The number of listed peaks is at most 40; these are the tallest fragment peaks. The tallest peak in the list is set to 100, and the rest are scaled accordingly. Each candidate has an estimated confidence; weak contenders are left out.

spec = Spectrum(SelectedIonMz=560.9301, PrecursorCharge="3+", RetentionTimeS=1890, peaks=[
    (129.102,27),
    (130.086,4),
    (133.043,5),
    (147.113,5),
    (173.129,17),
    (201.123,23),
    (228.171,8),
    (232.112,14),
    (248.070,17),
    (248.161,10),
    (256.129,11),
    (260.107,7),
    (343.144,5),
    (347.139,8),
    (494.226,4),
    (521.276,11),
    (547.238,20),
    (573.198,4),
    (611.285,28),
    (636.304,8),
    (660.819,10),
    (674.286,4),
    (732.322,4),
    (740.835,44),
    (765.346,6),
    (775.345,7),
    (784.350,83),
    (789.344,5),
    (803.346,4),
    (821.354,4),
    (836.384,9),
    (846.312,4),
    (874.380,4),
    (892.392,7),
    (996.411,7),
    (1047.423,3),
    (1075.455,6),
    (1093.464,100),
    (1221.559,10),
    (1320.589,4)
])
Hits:
#1 LSC[Carbamidomethyl]VKPC[Carbamidomethyl]AEDC[Carbamidomethyl]LTK	99%
Formula: C68H117N19O24S3; Calculated monoisotopic mass: 1679.7681 Da; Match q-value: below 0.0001; From protein: Fructokinase-like 2 (KIW84_023860, A0A9D4YIK8); Taxon: Pisum sativum; Observed mass: 1679.768 Da
Fragment assignments:
1093.46  y(9)
784.35  y(13)^2+
740.84  y(12)^2+
611.29  y(10)^2+
129.10  y(1)-H2O
201.12  b(2)
547.24  y(9)^2+
248.07  internal SC[Carbamidomethyl]
173.13  a(2)
232.11  internal C[Carbamidomethyl]V-CO
521.28  y(4)
660.82  y(11)^2+
1221.56  y(10)
248.16  y(2)
836.38  y(7)
636.30  y(5)
347.14  internal SC[Carbamidomethyl]V
228.17  internal VK
775.35  y(13)-H2O^2+
996.41  y(8)
260.11  internal C[Carbamidomethyl]V
765.35  y(6)
1075.46  y(9)-H2O
133.04  imm. C(cam)
147.11  y(1)
343.14  b(3)-H2O
573.20  internal PC[Carbamidomethyl]AED
732.32  y(12)-NH3^2+
494.23  y(12)^3+
130.09  y(1)-NH3

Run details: The sample derives from Lathyrus oleraceus. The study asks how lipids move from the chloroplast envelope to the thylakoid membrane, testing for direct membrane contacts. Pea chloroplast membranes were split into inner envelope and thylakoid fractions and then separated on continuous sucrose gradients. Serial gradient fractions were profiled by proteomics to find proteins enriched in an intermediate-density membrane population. The sample: material: chloroplast membrane fraction; extract: sucrose gradient membrane fraction, in-gel tryptic digest. Digested with trypsin. Mass spectrometer used: Orbitrap Eclipse.